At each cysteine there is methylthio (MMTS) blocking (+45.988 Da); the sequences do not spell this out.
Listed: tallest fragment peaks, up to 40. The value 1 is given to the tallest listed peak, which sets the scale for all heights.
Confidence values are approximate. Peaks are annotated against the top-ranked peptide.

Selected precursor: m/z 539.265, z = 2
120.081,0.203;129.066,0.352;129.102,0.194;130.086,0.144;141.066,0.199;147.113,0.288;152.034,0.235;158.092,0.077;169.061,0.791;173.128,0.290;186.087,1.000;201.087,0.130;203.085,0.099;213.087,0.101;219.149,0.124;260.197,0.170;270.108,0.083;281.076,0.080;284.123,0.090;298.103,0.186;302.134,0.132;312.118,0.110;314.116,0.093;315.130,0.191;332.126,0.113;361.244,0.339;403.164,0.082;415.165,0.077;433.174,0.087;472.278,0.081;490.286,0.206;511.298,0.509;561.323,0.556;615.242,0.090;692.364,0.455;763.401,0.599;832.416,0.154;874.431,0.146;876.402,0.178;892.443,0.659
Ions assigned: {"147.113": "y1 +K", "260.197": "y2 +L", "361.244": "y3 +T", "490.286": "y4 +E", "561.323": "y5 +A", "692.364": "y6 +M", "763.401": "y7 +A", "892.443": "y8 +E", "186.087": "b2 +GQ", "315.130": "b3 +E", "129.102": "y1-H2O", "130.086": "y1-NH3", "472.278": "y4-H2O", "874.431": "y8-H2O", "169.061": "b2-NH3", "298.103": "b3-NH3", "158.092": "a2", "201.087": "internal EA", "203.085": "internal AM", "284.123": "internal AET-H2O", "302.134": "internal AET", "314.116": "internal EAM-H2O", "332.126": "internal EAM", "403.164": "internal EAMA", "433.174": "internal MAET"}
Peptide matches:
  GQEAMAETLK (confidence 99%)
Formula: C44H76N12O17S
Matched intensity: 71%
Bond coverage: 8 of 9
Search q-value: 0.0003

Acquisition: Source species: Marchantia polymorpha. Protein cleavage by trypsin. These are HCD spectra acquired on Orbitrap Exploris 480.